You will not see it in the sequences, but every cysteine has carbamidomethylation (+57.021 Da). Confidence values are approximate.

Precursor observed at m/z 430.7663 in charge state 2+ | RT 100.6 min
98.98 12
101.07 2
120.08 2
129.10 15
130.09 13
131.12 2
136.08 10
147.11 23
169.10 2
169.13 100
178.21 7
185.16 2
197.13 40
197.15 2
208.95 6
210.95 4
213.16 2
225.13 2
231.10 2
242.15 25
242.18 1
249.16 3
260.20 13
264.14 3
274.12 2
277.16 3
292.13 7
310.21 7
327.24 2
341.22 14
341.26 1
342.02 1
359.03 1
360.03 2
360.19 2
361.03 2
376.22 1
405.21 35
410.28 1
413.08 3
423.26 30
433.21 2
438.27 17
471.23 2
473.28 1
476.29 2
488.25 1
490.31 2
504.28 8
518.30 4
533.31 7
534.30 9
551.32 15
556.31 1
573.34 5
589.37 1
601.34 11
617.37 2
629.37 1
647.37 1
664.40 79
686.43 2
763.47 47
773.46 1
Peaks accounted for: 147.11 [y1 +K], 260.20 [y2 +L], 423.26 [y3 +Y], 551.32 [y4 +Q], 664.40 [y5 +I], 763.47 [y6 +V], 197.13 [b2 +PV], 310.21 [b3 +I], 438.27 [b4 +Q], 601.34 [b5 +Y], 129.10 [y1-H2O], 130.09 [y1-NH3], 533.31 [y4-H2O], 534.30 [y4-NH3], 647.37 [y5-NH3], 169.13 [a2], 410.28 [a4], 573.34 [a5], 185.16 [VI-CO internal], 213.16 [VI internal], 242.15 [IQ internal], 249.16 [YL-CO internal], 264.14 [QY-CO internal], 277.16 [YL internal], 292.13 [QY internal], 341.22 [VIQ internal], 405.21 [IQY internal], 504.28 [VIQY internal], 518.30 [IQYL internal], 101.07 [imm. Q], 136.08 [imm. Y]
Peptide matches:
#1 PVIQYLK (prob. 0.99)
Modified residues: none
Formula: C42H69N9O10
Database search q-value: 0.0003
Measured neutral mass: 859.518 Da
Stretches of unproven order: none

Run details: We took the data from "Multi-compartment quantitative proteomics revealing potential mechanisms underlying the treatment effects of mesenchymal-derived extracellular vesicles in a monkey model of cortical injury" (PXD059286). The sample was prepared from Macaca mulatta. Sample details: material: depleted plasma; health: cortical injury of primary motor cortex; time: 14 days after injury (before second infusion). The digestion used trypsin. MS2 spectra: HCD, acquired on Orbitrap Fusion Lumos.